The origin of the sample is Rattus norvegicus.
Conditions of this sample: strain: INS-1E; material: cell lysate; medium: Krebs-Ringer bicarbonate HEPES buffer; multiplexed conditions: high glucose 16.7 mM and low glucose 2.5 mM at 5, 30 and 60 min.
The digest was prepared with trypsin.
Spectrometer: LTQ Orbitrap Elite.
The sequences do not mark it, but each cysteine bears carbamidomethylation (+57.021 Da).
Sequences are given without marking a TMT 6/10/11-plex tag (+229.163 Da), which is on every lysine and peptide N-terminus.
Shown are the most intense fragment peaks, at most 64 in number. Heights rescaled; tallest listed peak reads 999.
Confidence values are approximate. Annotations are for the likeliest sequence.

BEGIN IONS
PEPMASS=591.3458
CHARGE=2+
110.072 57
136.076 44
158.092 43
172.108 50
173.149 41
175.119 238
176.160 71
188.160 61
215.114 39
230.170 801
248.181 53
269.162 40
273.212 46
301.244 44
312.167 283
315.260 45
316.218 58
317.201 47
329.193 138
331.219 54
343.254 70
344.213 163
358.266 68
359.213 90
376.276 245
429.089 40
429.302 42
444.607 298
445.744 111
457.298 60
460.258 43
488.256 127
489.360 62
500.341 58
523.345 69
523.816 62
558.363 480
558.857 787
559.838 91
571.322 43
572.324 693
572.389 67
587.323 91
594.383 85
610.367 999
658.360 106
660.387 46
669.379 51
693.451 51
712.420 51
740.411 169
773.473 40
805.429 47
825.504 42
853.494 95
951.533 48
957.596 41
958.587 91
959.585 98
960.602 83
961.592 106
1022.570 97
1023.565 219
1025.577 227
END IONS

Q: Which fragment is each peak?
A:
175.119: y1+
329.193: y3+
610.367: y6+
344.213: b1+
457.298: b2+
572.324: b3+
669.379: b4+
740.411: b5+
853.494: b6+
158.092: y1-NH3+
215.114: y2-NH3+
312.167: y3-NH3+
316.218: a1+
429.302: a2+
712.420: a5+
825.504: a6+
230.170: intact tag

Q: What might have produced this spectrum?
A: NLDPALPGR 99%

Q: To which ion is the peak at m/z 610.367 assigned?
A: What appears at m/z 610.367 is y6+, namely the last 6 residues (PALPGR), charge 1+.

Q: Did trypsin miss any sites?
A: No site was missed.